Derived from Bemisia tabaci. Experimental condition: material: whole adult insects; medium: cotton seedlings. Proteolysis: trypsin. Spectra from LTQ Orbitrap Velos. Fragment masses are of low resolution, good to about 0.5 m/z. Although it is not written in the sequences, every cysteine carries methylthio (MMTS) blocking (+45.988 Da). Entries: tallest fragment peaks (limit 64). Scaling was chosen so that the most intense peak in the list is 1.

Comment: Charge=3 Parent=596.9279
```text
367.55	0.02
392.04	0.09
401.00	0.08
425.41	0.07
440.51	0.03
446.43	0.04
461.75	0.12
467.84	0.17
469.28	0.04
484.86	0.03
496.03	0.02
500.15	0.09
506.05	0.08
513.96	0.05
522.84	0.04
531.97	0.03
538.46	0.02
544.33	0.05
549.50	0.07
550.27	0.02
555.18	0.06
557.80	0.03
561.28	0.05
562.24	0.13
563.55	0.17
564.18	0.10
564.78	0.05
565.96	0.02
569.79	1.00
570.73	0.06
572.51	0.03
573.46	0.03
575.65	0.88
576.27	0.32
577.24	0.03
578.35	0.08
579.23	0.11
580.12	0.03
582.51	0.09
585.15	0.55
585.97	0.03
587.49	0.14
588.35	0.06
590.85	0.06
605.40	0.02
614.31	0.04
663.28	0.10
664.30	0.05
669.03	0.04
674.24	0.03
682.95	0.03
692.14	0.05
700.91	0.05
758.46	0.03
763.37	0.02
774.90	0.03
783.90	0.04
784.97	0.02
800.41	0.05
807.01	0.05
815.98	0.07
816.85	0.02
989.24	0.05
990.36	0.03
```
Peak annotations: y4 (562.24); y5 (663.28); y6 (800.41); y11^3 (467.84); y12^3 (506.05); b7 (763.37); b9 (989.24); b10^2 (563.55); y11-18^3 (461.75); y5 13C (664.30); b9 13C (990.36)
Best match: GTDDM(+15.99)RAPEHTHYSR (0.99)
Elemental formula: C72H109N25O27S
Mass error: -1.5 ppm
Cleavages seen: 6 of 14
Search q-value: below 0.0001
From protein: Myofilin (BEMITA_LOCUS5618, A0A9P0AAH1)
Precursor neutral mass: 1787.762 Da